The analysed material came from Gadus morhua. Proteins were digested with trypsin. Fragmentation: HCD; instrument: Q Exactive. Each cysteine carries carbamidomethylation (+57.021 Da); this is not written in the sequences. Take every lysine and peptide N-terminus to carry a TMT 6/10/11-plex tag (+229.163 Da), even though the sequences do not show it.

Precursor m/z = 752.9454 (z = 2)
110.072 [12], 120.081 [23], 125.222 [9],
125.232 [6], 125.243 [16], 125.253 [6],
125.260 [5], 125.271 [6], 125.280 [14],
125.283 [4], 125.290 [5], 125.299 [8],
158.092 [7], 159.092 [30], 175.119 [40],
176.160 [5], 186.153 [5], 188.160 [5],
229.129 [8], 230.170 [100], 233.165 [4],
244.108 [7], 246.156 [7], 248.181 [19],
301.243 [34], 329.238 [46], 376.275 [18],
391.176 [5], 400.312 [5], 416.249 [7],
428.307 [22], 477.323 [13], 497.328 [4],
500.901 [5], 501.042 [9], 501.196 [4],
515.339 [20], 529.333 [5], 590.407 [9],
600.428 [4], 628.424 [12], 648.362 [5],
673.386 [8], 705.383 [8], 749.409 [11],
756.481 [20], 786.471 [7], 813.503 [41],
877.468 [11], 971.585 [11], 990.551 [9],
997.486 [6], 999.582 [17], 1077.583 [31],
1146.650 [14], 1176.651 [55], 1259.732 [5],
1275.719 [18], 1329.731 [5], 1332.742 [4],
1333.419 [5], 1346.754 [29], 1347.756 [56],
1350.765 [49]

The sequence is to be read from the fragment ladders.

The precursor sits at m/z 752.9454 with charge 2+, so the neutral mass is 1503.876 Da.

y series from the C-terminal end, starting value H2O + H+ (19.018):
y1 175.119: +156.101 = R
y2 246.156: +71.037 = A
y(n) 749.409: +503.253 = residues left unassigned
y(n) 877.468: +128.059 = Q
y(n) 990.551: +113.083 = L/I
y(n) 1077.583: +87.032 = S
y(n) 1176.651: +99.068 = V
Mass difference, last y ion to MH+: 328.23 = V with the terminal +229.16

b ions read from the N-terminal end; the starting point is a proton (1.007):
b1 329.238: +328.231 = V with the terminal +229.16
b2 428.307: +99.069 = V
b3 515.339: +87.032 = S
b4 628.424: +113.085 = L/I
b5 756.481: +128.057 = Q
b6 813.503: +57.022 = G
b7 999.582: +186.079 = W
b8 1146.650: +147.068 = F
b9 1259.732: +113.082 = L/I
Going from the last b ion to the whole peptide (MH+ minus water): 227.14 = possibly A + R, or L/I + N, or Q + V

Peptide matched to the spectrum: VVSLQGWFIAR, computed mass 1503.876 Da. Caveat: nothing in these steps tells L from I.

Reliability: almost certain, 99%
Peak assignments: {"175.119": "y1", "246.156": "y2", "749.409": "y6", "877.468": "y7", "990.551": "y8", "1077.583": "y9", "1176.651": "y10", "329.238": "b1", "428.307": "b2", "515.339": "b3", "628.424": "b4", "756.481": "b5", "813.503": "b6", "999.582": "b7", "1146.650": "b8", "1259.732": "b9", "158.092": "y1-NH3", "229.129": "y2-NH3", "497.328": "b3-H2O", "301.243": "a1", "400.312": "a2", "600.428": "a4", "971.585": "a7", "244.108": "int GW", "391.176": "int GWF", "120.081": "immonium F", "159.092": "immonium W", "230.170": "whole tag"}